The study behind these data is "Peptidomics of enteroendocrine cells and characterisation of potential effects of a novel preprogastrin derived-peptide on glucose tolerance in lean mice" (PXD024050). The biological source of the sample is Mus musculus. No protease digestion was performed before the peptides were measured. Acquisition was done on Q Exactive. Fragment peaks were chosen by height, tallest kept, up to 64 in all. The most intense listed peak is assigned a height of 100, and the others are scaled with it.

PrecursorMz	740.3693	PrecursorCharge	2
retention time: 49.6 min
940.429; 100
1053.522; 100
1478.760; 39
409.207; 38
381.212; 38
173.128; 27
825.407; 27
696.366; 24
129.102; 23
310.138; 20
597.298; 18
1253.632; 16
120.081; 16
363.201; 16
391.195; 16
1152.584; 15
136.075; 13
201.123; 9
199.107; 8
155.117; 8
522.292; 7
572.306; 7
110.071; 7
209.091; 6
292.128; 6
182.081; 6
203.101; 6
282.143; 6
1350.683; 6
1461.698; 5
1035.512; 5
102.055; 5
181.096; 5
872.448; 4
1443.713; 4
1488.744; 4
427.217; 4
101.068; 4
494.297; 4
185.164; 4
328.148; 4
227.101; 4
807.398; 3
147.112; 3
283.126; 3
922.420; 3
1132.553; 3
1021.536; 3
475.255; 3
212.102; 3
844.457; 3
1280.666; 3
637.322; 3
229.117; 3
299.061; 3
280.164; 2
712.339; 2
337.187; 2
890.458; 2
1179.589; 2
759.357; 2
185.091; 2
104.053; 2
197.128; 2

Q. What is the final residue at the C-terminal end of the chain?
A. Y, tyrosine.

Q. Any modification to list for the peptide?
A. No reportable modification.

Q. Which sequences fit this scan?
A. EPTVIDEVRTGTY
ID confidence: 99%
Could also be: none close

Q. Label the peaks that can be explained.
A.
y1 182.081
y2 283.126
y5 597.298
y6 696.366
y7 825.407
y8 940.429
y9 1053.522
y10 1152.584
y11 1253.632
y12 1350.683
b2 227.101
b3 328.148
b4 427.217
y7-H2O 807.398
y8-H2O 922.420
y9-H2O 1035.512
b2-H2O 209.091
b3-H2O 310.138
b4-H2O 409.207
b5-H2O 522.292
b6-H2O 637.322
b9-H2O 1021.536
b11-H2O 1179.589
a1 102.055
a2 199.107
internal-TV-CO 173.128
internal-TV 201.123
internal-ID 229.117
imm. Y 136.075